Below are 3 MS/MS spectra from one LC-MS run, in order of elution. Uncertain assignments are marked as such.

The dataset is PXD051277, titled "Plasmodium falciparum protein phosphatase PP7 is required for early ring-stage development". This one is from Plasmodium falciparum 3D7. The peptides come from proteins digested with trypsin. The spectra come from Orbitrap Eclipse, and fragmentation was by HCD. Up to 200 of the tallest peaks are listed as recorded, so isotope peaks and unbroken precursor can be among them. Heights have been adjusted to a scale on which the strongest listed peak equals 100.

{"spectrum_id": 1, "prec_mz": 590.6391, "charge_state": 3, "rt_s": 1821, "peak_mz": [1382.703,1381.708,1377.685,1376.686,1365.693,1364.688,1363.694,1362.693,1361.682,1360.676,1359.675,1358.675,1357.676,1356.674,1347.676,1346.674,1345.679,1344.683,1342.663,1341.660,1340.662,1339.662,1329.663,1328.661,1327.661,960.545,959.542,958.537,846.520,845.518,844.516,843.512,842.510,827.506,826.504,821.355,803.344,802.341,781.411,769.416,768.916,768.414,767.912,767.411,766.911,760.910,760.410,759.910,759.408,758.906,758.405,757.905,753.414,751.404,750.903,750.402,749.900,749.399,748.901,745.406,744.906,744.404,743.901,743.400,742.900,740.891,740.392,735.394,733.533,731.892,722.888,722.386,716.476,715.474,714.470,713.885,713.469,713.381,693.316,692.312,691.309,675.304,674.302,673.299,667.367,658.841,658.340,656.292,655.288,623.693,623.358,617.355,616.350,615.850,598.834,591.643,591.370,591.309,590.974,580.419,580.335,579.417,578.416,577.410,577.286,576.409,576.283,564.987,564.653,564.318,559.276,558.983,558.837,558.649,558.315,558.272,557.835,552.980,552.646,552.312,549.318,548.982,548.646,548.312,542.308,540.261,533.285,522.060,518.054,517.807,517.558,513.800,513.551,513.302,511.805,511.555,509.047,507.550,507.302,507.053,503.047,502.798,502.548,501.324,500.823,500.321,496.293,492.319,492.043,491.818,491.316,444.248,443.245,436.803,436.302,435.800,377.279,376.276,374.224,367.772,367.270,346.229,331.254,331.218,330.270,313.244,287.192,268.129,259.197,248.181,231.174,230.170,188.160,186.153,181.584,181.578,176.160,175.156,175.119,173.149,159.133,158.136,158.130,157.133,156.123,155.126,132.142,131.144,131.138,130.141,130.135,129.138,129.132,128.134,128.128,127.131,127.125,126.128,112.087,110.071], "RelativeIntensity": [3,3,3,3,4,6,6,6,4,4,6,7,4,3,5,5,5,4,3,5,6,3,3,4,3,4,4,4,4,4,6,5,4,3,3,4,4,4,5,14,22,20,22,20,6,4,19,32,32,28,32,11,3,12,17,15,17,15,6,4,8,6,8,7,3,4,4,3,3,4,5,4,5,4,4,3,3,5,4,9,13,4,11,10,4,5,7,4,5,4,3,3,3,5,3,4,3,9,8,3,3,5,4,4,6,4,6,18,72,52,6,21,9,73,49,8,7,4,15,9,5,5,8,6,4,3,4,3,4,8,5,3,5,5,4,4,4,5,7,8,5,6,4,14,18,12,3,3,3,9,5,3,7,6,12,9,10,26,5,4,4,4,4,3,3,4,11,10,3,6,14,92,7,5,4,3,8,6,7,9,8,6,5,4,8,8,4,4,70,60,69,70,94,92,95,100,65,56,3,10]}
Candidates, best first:
#1 [+229.1629]-GSS[+79.9663]DDEHK[+229.1629]K[+229.1629] 0.85
Theoretical neutral mass: 1768.8965 Da
Precursor error: -0.6 ppm
Fragment matches: 376.28 (y(1)), 733.53 (y(2)), 367.27 (y(2)(2+)), 435.80 (y(3)(2+)), 500.32 (y(4)(2+)), 557.84 (y(5)(2+)), 287.19 (b(1)), 374.22 (b(2)), 491.32 (y(4)-18(2+)), 443.25 (b(3)-98), 558.27 (b(4)-98), 673.30 (b(5)-98), 802.34 (b(6)-98), 259.20 (a(1)), 346.23 (a(2)), 110.07 (imm H), 230.17 (intact tag), 126.13 (reporter), 127.13 (reporter), 127.13 (reporter), 128.13 (reporter), 128.13 (reporter), 129.13 (reporter), 129.14 (reporter), 130.14 (reporter), 130.14 (reporter), 131.14 (reporter), 131.14 (reporter), 132.14 (reporter isotope), 231.17 (intact tag isotope), 377.28 (y(1) isotope), 444.25 (b(3)-98 isotope)

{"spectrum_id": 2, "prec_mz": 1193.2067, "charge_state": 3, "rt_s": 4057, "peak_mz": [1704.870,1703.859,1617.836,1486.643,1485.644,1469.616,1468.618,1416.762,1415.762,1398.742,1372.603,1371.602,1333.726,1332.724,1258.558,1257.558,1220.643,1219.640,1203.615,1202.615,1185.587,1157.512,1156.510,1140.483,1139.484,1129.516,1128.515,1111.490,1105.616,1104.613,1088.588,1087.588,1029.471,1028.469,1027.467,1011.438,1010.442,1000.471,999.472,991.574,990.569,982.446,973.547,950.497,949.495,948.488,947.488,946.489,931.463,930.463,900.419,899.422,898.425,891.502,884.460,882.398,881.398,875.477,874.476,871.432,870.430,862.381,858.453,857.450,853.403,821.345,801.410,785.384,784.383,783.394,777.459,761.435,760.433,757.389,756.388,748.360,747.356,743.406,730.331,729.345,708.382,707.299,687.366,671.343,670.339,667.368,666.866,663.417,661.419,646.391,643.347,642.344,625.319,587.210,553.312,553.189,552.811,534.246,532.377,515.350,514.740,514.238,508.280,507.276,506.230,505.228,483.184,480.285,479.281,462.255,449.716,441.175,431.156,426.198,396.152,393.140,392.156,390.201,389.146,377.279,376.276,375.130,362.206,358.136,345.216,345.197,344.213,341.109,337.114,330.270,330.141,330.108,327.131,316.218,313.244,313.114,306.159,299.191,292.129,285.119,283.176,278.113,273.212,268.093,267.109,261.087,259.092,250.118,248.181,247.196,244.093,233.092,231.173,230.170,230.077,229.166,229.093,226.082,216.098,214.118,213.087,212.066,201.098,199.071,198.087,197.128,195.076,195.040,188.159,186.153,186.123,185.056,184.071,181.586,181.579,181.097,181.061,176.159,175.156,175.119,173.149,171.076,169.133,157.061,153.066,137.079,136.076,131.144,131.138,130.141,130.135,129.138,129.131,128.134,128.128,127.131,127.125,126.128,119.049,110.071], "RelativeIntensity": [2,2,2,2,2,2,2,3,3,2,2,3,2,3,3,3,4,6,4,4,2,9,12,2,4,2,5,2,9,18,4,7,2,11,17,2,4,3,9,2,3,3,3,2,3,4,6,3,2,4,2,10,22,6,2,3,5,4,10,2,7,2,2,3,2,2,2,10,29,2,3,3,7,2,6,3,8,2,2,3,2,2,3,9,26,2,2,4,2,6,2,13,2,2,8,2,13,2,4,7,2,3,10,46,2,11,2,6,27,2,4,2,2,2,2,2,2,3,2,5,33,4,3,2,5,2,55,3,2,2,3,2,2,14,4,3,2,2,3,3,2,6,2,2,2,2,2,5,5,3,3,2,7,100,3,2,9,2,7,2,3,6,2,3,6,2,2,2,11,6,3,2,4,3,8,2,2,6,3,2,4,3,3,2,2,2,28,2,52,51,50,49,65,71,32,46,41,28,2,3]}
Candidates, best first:
#1 [+229.1629]-NYYNNEETNNY[+79.9663]QSSNTIDNVNNMRK[+229.1629] 0.35
#2 [+229.1629]-NYYNNEETNNYQSSNT[+79.9663]IDNVNNMRK[+229.1629] 0.25
#3 [+229.1629]-NYYNNEETNNYQS[+79.9663]SNTIDNVNNMRK[+229.1629] 0.20
#4 [+229.1629]-NYYNNEETNNYQSS[+79.9663]NTIDNVNNMRK[+229.1629] 0.20
The doubt is over which residue is modified.
Fragment matches for the first candidate: 376.28 (y(1)), 532.38 (y(2)), 663.42 (y(3)), 777.46 (y(4)), 891.50 (y(5)), 990.57 (y(6)), 1104.61 (y(7)), 552.81 (y(7)(2+)), 1219.64 (y(8)), 1332.72 (y(9)), 666.87 (y(9)(2+)), 344.21 (b(1)), 507.28 (b(2)), 670.34 (b(3)), 784.38 (b(4)), 898.43 (b(5)), 1027.47 (b(6)), 1156.51 (b(7)), 1257.56 (b(8)), 1371.60 (b(9)), 1485.64 (b(10)), 515.35 (y(2)-17), 646.39 (y(3)-17), 760.43 (y(4)-17), 874.48 (y(5)-17), 973.55 (y(6)-17), 1087.59 (y(7)-17), 1202.62 (y(8)-17), 1415.76 (y(10)-18), 708.38 (y(10)-18(2+)), 1703.86 (y(13)-18), 881.40 (b(5)-17), 1010.44 (b(6)-17), 1139.48 (b(7)-17), 1468.62 (b(10)-17), 316.22 (a(1)), 479.28 (a(2)), 642.34 (a(3)), 756.39 (a(4)), 870.43 (a(5)), 999.47 (a(6)), 1128.52 (a(7)), 186.12 (int. NV-28), 198.09 (int. TN-18), 201.10 (int. NN-28), 214.12 (int. NV), 216.10 (int. TN), 226.08 (int. NE-18), 229.09 (int. NN), 230.08 (int. DN), 244.09 (int. NE), 250.12 (int. YN-28), 259.09 (int. EE), 278.11 (int. YN), 327.13 (int. YY), 330.14 (int. TNN), 358.14 (int. NNE), 392.16 (int. YNN), 441.18 (int. YYN), 136.08 (imm Y), 230.17 (intact tag), 126.13 (reporter), 127.13 (reporter), 127.13 (reporter), 128.13 (reporter), 128.13 (reporter), 129.13 (reporter), 129.14 (reporter), 130.14 (reporter), 130.14 (reporter), 131.14 (reporter), 131.14 (reporter), 137.08 (imm Y isotope), 231.17 (intact tag isotope), 345.22 (b(1) isotope), 377.28 (y(1) isotope), 480.29 (a(2) isotope), 508.28 (b(2) isotope), 553.31 (y(7)(2+) isotope), 643.35 (a(3) isotope), 667.37 (y(9)(2+) isotope), 671.34 (b(3) isotope), 757.39 (a(4) isotope), 761.44 (y(4)-17 isotope), 785.38 (b(4) isotope), 871.43 (a(5) isotope), 875.48 (y(5)-17 isotope), 882.40 (b(5)-17 isotope), 899.42 (b(5) isotope), 900.42 (b(5) 2nd isotope), 991.57 (y(6) isotope), 1000.47 (a(6) isotope), 1011.44 (b(6)-17 isotope), 1028.47 (b(6) isotope), 1029.47 (b(6) 2nd isotope), 1088.59 (y(7)-17 isotope), 1105.62 (y(7) isotope), 1129.52 (a(7) isotope), 1140.48 (b(7)-17 isotope), 1157.51 (b(7) isotope), 1203.62 (y(8)-17 isotope), 1220.64 (y(8) isotope), 1258.56 (b(8) isotope), 1333.73 (y(9) isotope), 1372.60 (b(9) isotope), 1416.76 (y(10)-18 isotope), 1469.62 (b(10)-17 isotope), 1486.64 (b(10) isotope), 1704.87 (y(13)-18 isotope)

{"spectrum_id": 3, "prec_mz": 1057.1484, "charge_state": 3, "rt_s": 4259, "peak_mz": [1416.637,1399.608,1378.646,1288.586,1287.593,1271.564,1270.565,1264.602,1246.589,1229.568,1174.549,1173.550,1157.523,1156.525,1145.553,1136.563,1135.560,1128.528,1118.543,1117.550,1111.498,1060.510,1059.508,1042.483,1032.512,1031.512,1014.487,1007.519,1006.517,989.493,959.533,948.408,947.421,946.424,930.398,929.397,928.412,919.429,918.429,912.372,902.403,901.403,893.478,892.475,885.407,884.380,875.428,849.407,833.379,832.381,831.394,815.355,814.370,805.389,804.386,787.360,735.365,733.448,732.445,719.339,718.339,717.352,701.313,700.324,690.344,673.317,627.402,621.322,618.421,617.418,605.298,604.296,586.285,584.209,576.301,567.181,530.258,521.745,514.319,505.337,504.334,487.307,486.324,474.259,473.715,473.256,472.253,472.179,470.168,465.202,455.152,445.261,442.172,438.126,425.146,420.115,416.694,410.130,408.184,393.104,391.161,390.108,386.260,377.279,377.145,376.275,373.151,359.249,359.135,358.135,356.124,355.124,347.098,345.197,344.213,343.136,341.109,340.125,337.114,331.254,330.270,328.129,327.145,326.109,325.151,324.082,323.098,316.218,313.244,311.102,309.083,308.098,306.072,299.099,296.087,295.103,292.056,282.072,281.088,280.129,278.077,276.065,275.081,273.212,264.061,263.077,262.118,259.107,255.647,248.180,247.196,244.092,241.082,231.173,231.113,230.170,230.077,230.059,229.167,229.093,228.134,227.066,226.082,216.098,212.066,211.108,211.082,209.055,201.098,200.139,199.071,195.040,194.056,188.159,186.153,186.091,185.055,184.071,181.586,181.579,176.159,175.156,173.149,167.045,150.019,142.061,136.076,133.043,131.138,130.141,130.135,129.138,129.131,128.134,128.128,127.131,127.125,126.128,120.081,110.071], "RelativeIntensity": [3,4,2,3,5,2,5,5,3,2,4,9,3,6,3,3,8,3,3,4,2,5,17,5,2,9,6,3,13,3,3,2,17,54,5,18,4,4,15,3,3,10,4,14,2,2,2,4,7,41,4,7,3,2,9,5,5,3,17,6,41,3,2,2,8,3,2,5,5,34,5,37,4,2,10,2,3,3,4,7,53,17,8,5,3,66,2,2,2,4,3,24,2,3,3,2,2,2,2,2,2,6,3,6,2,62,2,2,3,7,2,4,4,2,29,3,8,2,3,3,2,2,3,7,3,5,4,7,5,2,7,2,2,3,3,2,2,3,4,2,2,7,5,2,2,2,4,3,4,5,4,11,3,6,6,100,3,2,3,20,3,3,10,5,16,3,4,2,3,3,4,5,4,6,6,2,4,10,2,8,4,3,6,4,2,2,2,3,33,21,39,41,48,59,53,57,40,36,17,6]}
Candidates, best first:
#1 [+229.1629]-NEMNNNLNNEFNNNEENC[+57.0215]DIQK[+229.1629] 0.99
Theoretical neutral mass: 3168.4242 Da
Precursor error: -0.3 ppm
Fragment matches: 376.28 (y(1)), 504.33 (y(2)), 617.42 (y(3)), 732.45 (y(4)), 892.48 (y(5)), 1006.52 (y(6)), 1135.56 (y(7)), 1264.60 (y(8)), 1378.65 (y(9)), 344.21 (b(1)), 473.26 (b(2)), 604.30 (b(3)), 718.34 (b(4)), 832.38 (b(5)), 946.42 (b(6)), 1059.51 (b(7)), 1173.55 (b(8)), 1287.59 (b(9)), 1416.64 (b(10)), 359.25 (y(1)-17), 486.32 (y(2)-18), 487.31 (y(2)-17), 989.49 (y(6)-17), 1117.55 (y(7)-18), 1246.59 (y(8)-18), 586.29 (b(3)-18), 700.32 (b(4)-18), 701.31 (b(4)-17), 814.37 (b(5)-18), 815.36 (b(5)-17), 928.41 (b(6)-18), 929.40 (b(6)-17), 1042.48 (b(7)-17), 1156.53 (b(8)-17), 1270.57 (b(9)-17), 1399.61 (b(10)-17), 316.22 (a(1)), 445.26 (a(2)), 576.30 (a(3)), 690.34 (a(4)), 804.39 (a(5)), 918.43 (a(6)), 1031.51 (a(7)), 1145.55 (a(8)), 200.14 (int. NL-28), 201.10 (int. NN-28), 216.10 (int. NE-28), 226.08 (int. NE-18), 228.13 (int. NL), 229.09 (int. NN), 244.09 (int. NE), 262.12 (int. FN), 275.08 (int. NC[+57.0215]), 276.07 (int. C[+57.0215]D), 340.13 (int. NNE-18), 343.14 (int. NNN), 358.14 (int. NNE), 373.15 (int. NEF-18), 390.11 (int. NC[+57.0215]D), 391.16 (int. NEF), 472.18 (int. NNNE), 120.08 (imm F), 133.04 (imm C(cam)), 230.17 (intact tag), 126.13 (reporter), 127.13 (reporter), 127.13 (reporter), 128.13 (reporter), 128.13 (reporter), 129.13 (reporter), 129.14 (reporter), 130.14 (reporter), 130.14 (reporter), 131.14 (reporter), 231.17 (intact tag isotope), 359.14 (int. NNE isotope), 377.28 (y(1) isotope), 474.26 (b(2) isotope), 505.34 (y(2) isotope), 605.30 (b(3) isotope), 618.42 (y(3) isotope), 719.34 (b(4) isotope), 733.45 (y(4) isotope), 805.39 (a(5) isotope), 833.38 (b(5) isotope), 893.48 (y(5) isotope), 919.43 (a(6) isotope), 930.40 (b(6)-17 isotope), 947.42 (b(6) isotope), 1007.52 (y(6) isotope), 1032.51 (a(7) isotope), 1060.51 (b(7) isotope), 1136.56 (y(7) isotope), 1157.52 (b(8)-17 isotope), 1174.55 (b(8) isotope), 1271.56 (b(9)-17 isotope), 1288.59 (b(9) isotope)